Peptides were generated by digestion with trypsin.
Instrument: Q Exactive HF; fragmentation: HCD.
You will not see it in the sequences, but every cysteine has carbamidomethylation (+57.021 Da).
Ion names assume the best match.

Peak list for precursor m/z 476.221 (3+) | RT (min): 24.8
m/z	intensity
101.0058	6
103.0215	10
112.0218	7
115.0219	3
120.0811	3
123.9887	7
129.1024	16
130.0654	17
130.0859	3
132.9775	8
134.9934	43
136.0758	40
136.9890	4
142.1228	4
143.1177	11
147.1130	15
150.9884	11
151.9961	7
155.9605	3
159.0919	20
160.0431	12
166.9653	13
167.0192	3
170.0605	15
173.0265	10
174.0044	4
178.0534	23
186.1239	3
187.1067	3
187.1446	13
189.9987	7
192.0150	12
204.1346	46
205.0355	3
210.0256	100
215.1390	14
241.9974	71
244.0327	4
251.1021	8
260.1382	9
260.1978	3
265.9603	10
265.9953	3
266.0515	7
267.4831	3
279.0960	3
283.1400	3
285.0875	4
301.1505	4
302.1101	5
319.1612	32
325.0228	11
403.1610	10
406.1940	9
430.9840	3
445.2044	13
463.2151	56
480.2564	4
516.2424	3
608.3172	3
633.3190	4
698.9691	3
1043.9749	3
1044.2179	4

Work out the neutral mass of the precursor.
Computed: 1425.641 Da. Method: (m/z − 1.00728) × 3.

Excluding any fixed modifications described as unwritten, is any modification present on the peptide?
Yes - deamidation on N11.

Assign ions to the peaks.
y1 147.1130; y2 204.1346; y3 319.1612; y4 406.1940; y5 463.2151; y7 633.3190; b2 215.1390; b4 516.2424; y1-H2O 129.1024; y1-NH3 130.0859; y2-H2O 186.1239; y2-NH3 187.1067; y3-H2O 301.1505; y5-H2O 445.2044; a2 187.1446; internal TWD 403.1610; Y immonium 136.0758; W immonium 159.0919

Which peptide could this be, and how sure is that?
ITWDYDGIGSN[Deamidated]GK
Match probability: 99%
Runners-up: none

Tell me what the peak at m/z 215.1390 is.
The identity of the m/z 215.1390 peak is b2: the first 2 residues (IT), charge 1+.

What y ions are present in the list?
y1, y2, y3, y4, y5 and y7.